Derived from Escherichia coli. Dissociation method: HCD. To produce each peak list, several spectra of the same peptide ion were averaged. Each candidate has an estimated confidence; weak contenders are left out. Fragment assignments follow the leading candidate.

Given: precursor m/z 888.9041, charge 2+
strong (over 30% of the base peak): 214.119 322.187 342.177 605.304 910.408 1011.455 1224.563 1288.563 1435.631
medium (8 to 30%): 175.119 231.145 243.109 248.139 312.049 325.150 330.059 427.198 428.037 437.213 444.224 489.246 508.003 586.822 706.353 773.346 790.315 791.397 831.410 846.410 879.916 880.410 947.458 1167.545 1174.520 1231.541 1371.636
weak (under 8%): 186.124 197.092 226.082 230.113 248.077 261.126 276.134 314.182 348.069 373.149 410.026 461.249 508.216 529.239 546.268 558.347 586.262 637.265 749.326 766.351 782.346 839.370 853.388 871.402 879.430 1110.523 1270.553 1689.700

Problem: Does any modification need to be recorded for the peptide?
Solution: Yes. What should be reported: oxidation on M10.

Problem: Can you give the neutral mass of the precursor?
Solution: The calculation (m/z − 1.00728) × 2 returns 1775.794 Da.

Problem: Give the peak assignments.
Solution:
175.119	y1
322.187	y2
437.213	y3
605.304	y5
706.353	y6
853.388	y7
910.408	y8
1011.455	y9
1174.520	y10
1231.541	y11
1288.563	y12
1435.631	y13
782.346	y14²⁺
839.370	y15²⁺
214.119	b2
342.177	b3
489.246	b4
546.268	b5
766.351	b7
846.410	y8-CH4SO
947.458	y9-CH4SO
1110.523	y10-CH4SO
1167.545	y11-CH4SO
1224.563	y12-CH4SO
1270.553	y12-H2O
1371.636	y13-CH4SO
773.346	y14-H2O²⁺
197.092	b2-NH3
325.150	b3-NH3
529.239	b5-NH3
586.262	b6-NH3
749.326	b7-NH3
186.124	a2
314.182	a3
461.249	a4
243.109	int. NQ
248.139	int. QF-CO
276.134	int. QF

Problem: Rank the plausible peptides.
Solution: VNQFGGYTGM[Oxidation]TPADFR, 99%

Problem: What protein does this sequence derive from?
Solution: D-tagatose-1,6-bisphosphate aldolase subunit GatZ (gatZ, P0C8J8), residues 50 to 65.

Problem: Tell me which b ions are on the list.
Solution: b2, b3, b4, b5 and b7.

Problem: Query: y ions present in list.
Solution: y1, y2, y3, y5, y6, y7, y8, y9, y10, y11, y12, y13, y14 and y15.